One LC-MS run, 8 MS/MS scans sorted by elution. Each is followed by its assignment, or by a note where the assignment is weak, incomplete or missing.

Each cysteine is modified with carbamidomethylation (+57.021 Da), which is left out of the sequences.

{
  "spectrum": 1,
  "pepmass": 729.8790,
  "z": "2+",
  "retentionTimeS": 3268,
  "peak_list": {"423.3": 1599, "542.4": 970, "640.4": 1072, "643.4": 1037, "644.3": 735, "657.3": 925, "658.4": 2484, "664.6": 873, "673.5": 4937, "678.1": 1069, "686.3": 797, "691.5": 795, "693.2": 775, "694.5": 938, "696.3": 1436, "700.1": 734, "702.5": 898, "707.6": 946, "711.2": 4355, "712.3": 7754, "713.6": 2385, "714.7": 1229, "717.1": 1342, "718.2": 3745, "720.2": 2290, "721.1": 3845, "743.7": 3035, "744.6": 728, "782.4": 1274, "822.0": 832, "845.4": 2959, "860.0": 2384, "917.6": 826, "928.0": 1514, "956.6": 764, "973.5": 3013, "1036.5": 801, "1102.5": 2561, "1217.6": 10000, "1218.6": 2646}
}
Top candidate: no confident match
Observed mass: 1457.743 Da

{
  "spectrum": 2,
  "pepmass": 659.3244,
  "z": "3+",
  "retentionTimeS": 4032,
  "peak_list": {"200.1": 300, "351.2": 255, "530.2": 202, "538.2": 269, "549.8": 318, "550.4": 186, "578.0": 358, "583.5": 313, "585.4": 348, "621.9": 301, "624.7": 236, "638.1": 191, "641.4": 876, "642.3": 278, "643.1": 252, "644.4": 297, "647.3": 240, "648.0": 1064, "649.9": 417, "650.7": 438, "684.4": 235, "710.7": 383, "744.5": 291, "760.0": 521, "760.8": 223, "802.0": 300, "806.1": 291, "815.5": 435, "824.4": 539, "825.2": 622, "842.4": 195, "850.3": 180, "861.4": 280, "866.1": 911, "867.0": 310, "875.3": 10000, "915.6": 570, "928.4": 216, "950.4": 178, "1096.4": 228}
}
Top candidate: NITEVDKTFEDVHVSDK
Assignment confidence: secure, 99%
Cleavages seen: 8 of 16
From protein: Succinate dehydrogenase [ubiquinone] flavoprotein subunit 2, mitochondrial (YJL045W, P47052)
Protein positions: 525-541
Species: Saccharomyces cerevisiae
Observed mass: 1974.951 Da
Peak annotations: 200.1 (a2), 538.2 (y9²⁺), 585.4 (y5), 684.4 (y6), 760.0 (y13²⁺), 824.4 (y14²⁺), 866.1 (y15-H2O²⁺), 875.3 (y15²⁺), 915.6 (b16²⁺), 928.4 (y8)

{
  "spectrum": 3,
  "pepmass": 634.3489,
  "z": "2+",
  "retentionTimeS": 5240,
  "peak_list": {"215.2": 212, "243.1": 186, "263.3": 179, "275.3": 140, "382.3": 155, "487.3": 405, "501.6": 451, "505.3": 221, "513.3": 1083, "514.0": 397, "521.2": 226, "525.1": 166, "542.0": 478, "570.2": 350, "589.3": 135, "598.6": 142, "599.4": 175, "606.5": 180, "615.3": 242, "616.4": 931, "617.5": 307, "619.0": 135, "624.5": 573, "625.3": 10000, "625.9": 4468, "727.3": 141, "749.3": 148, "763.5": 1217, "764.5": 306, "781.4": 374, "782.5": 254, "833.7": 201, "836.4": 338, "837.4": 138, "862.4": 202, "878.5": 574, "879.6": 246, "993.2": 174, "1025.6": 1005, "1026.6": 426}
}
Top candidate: EIFDFDLIKK
Assignment confidence: secure, 99%
Cleavages seen: 6 of 9
From protein: Phosphoglucomutase 2 (PGM2, P37012)
Protein positions: 199-208
Species: Saccharomyces cerevisiae
Observed mass: 1266.683 Da
Peak annotations: 215.2 (a2), 243.1 (b2), 275.3 (y2), 487.3 (b4-H2O), 501.6 (y4), 505.3 (b4), 513.3 (y8²⁺), 616.4 (y5), 617.5 (y5 iso1), 625.3 (prec-H2O²⁺), 763.5 (y6), 764.5 (y6 iso1), 862.4 (b7-H2O), 878.5 (y7), 879.6 (y7 iso1), 1025.6 (y8), 1026.6 (y8 iso1)

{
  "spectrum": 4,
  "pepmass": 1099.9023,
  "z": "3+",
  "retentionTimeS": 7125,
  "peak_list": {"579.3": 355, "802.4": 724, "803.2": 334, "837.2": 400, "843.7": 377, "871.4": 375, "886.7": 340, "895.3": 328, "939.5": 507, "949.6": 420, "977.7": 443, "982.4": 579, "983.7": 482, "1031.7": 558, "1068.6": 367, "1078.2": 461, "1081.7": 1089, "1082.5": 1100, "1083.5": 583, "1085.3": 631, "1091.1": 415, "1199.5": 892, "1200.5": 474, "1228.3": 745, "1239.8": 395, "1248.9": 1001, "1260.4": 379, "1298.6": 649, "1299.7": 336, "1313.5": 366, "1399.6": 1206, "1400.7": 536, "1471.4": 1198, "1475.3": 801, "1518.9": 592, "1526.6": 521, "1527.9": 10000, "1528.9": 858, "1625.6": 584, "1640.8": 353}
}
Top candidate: YWPILEPSVSQLIVQQANEQMATNEAIPK
Assignment confidence: probable, 90%
Cleavages seen: 6 of 28
From protein: Tricalbin-1 (TCB1, Q12466)
Protein positions: 186-214
Species: Saccharomyces cerevisiae
Observed mass: 3296.685 Da
Peak annotations: 802.4 (b6), 803.2 (b6 iso1), 1248.9 (y23²⁺), 1399.6 (y13-NH3), 1400.7 (y13-NH3 iso1), 1471.4 (b26²⁺), 1475.3 (y27²⁺), 1526.6 (b13), 1527.9 (b27²⁺), 1625.6 (b14)

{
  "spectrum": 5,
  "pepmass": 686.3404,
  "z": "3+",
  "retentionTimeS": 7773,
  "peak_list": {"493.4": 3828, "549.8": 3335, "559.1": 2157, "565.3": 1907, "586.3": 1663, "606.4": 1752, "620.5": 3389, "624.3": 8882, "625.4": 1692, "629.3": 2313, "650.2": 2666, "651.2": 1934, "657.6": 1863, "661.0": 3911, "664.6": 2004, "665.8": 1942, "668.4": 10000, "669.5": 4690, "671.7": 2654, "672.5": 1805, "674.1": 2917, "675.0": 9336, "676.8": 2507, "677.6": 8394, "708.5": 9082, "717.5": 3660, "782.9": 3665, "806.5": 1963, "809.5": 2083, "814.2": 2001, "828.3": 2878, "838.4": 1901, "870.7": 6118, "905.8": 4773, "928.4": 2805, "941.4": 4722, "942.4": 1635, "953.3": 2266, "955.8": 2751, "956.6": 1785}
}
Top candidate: WLISQEAIYDTIMNMTK
Assignment confidence: probable, 90%
Cleavages seen: 9 of 16
From protein: ATP synthase subunit a (ATP6, P00854)
Protein positions: 68-84
Species: Saccharomyces cerevisiae
Observed mass: 2055.999 Da
Peak annotations: 493.4 (y4), 559.1 (y9²⁺), 624.3 (y5), 625.4 (y5 iso1), 661.0 (b11²⁺), 708.5 (b12-H2O²⁺), 717.5 (b12²⁺), 782.9 (b13²⁺), 828.3 (b7), 838.4 (y7), 905.8 (b15²⁺), 941.4 (b8), 942.4 (b8 iso1), 953.3 (y8), 955.8 (b16²⁺)

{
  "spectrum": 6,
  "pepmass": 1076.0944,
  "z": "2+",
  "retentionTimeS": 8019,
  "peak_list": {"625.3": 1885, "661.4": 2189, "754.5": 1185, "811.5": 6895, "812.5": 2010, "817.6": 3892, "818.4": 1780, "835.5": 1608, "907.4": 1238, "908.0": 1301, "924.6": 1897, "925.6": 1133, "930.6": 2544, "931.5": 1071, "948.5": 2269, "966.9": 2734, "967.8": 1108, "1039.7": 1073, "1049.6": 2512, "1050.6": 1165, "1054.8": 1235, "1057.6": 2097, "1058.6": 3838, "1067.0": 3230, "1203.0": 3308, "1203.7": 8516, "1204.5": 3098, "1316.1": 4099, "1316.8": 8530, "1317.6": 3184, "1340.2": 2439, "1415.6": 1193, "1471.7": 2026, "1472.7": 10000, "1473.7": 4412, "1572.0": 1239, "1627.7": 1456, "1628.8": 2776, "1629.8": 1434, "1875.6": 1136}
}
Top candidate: not identified
Observed mass: 2150.174 Da

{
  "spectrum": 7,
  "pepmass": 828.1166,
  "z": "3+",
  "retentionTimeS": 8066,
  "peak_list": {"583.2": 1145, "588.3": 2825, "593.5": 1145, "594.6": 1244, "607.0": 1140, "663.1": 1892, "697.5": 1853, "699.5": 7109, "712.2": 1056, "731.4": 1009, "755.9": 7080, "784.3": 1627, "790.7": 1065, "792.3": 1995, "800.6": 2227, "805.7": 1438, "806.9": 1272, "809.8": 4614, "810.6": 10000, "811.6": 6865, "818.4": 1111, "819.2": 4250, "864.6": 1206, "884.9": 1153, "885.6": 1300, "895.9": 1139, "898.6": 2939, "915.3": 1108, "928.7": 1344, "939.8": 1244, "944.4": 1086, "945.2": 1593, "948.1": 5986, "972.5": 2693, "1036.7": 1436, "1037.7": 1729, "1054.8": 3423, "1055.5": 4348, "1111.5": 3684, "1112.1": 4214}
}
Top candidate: ILSCAGNVINVANAIGDIVDVLNK
Assignment confidence: uncertain, 60%
Close rivals: another sequence or form [uncertain, 40%]
Observed mass: 2481.328 Da
Peak annotations: 588.3 (y5), 607.0 (b12²⁺), 699.5 (b14²⁺), 755.9 (b15²⁺), 784.3 (b16²⁺), 800.6 (y7), 928.7 (b9), 948.1 (b19²⁺), 972.5 (y9), 1055.5 (b21²⁺), 1111.5 (b22²⁺)

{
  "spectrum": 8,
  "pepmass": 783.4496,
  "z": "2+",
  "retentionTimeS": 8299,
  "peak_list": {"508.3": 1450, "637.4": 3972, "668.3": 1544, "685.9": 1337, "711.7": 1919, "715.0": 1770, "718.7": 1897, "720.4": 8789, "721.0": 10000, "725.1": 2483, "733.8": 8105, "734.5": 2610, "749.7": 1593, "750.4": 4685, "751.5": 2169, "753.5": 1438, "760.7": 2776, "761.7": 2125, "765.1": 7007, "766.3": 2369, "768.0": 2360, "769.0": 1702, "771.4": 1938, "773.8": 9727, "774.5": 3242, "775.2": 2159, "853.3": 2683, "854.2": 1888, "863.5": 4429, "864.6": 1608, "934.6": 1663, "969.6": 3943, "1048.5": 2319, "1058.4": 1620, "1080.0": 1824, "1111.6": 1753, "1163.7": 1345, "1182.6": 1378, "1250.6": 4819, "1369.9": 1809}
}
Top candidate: not identified
Observed mass: 1564.885 Da

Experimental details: Species of origin: Saccharomyces cerevisiae. The sample: run type: fraction series; material: mother cells; time: one synchronized cell cycle from virgin G1 cells; fraction: 4. Proteins were digested with trypsin. Mass spectrometer used: LTQ Orbitrap. Low-resolution MS/MS; allow 0.5 m/z on fragment masses.